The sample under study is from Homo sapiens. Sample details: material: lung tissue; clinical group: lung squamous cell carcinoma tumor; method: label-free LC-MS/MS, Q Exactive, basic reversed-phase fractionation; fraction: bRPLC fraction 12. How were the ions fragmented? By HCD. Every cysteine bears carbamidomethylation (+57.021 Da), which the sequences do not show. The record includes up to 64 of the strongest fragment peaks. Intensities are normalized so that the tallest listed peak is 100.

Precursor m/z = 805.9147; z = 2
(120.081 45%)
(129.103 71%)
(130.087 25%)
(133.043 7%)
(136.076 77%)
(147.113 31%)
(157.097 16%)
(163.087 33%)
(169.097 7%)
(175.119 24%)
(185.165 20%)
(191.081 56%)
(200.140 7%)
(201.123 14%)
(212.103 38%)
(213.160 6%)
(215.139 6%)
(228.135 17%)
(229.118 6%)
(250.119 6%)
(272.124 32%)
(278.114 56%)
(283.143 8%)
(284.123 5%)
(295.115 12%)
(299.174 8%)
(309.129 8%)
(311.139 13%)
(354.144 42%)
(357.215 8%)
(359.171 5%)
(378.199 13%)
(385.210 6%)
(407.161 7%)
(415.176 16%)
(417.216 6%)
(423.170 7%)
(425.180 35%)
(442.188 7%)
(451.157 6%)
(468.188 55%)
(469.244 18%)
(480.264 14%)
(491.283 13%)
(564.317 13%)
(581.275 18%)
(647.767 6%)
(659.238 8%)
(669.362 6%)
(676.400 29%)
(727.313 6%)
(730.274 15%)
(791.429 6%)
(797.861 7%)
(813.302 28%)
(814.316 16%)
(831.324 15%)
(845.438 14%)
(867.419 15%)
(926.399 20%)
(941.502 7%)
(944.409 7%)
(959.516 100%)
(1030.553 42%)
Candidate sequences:
1. (carb)-FYNLAPADGKLSGSK 0.99
Mods: carbamylation on the N-terminus; Formula: C72H111N19O23; Theoretical neutral mass: 1609.8100 Da; From protein: EH domain-containing protein 2 (EHD2, Q9NZN4); Protein positions: 457-471; Protein's organism: Homo sapiens; Precursor neutral mass: 1609.815 Da; Order not shown by the fragments: P6-A7, G9-K10, S12-S14
Assigned peaks: 120.081 imm F, 129.103 y1-H2O, 130.087 y1-NH3, 136.076 imm Y, 147.113 y1, 163.087 a1, 169.097 internal AP, 191.081 b1, 200.140 internal NL-CO, 201.123 internal LS, 228.135 internal NL, 250.119 internal YN-CO, 278.114 internal YN, 284.123 internal PAD, 299.174 internal NLA, 354.144 b2, 378.199 y4, 451.157 b3-NH3, 468.188 b3, 469.244 internal PADGK, 480.264 y10++, 491.283 y5, 581.275 b4, 676.400 y7, 791.429 y8, 845.438 y9-NH3, 941.502 y10-H2O, 959.516 y10, 1030.553 y11